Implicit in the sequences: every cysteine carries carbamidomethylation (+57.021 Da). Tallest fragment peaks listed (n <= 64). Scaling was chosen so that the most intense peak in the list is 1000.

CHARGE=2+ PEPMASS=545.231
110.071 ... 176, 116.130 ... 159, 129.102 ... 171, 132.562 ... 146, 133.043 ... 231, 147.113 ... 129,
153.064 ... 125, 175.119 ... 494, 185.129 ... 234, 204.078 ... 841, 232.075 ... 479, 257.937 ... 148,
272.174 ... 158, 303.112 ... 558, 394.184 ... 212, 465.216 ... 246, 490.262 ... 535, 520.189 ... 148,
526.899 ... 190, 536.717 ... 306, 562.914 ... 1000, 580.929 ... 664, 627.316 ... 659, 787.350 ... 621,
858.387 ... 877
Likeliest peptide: CAACHSLDR [0.99]
Modified residues: only the fixed ones
Formula: C41H68N16O15S2
Share of listed intensity explained: 63%
Cleavages seen: 6 of 8
Protein match: Cytochrome c1, heme protein, mitochondrial (CYT1, P07143)
Protein positions: 101-109
Neutral mass: 1088.447 Da
Termini: one end was not made by the enzyme
Order not shown by the fragments: S6-D8
Peaks accounted for:
110.071 H immonium
133.043 a1
175.119 y1
204.078 a2
232.075 b2
303.112 b3
465.216 y8²⁺
490.262 y4
536.717 prec-NH3²⁺
627.316 y5
787.350 y6
858.387 y7

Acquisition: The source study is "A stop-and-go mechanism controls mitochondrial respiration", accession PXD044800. This one is from Saccharomyces cerevisiae. Recorded for this sample: material: mitochondria. The protease here was trypsin. The instrument was Orbitrap Exploris 480.